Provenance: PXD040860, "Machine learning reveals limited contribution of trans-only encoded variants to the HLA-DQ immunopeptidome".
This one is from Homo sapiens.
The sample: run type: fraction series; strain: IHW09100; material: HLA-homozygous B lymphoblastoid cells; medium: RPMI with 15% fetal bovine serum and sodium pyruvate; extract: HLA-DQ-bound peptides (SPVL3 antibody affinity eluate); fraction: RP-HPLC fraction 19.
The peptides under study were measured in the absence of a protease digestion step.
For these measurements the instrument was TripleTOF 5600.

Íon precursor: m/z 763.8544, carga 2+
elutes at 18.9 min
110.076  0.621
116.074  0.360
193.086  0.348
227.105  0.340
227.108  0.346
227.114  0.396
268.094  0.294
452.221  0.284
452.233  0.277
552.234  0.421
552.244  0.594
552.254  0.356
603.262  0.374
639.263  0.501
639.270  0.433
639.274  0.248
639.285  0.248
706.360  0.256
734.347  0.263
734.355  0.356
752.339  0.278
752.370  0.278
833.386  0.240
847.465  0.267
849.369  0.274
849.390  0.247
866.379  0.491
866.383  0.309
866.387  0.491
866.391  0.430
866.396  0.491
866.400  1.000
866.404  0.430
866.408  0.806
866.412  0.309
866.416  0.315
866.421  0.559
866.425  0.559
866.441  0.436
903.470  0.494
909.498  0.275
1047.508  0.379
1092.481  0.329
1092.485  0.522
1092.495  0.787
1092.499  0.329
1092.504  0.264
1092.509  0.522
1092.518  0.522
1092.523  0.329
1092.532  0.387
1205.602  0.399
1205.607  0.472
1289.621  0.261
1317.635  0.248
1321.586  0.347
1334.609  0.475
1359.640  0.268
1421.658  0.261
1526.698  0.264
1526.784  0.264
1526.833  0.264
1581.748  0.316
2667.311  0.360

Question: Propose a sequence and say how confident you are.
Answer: GEDIHSLNPELESS, secure, 99%

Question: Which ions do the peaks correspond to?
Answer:
y2 193.086
int(HSLN) 452.221
b5 552.244
b6 639.274
b7-H2O 734.347
b7 752.370
b8-NH3 849.369
b8 866.400
b10 1092.495
b11 1205.602
b12 1334.609
b13 1421.658
p 1526.698

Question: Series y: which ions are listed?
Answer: y2.

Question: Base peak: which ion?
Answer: m/z 866.400 is due to b8, that is, the first 8 residues (GEDIHSLN), charge 1+.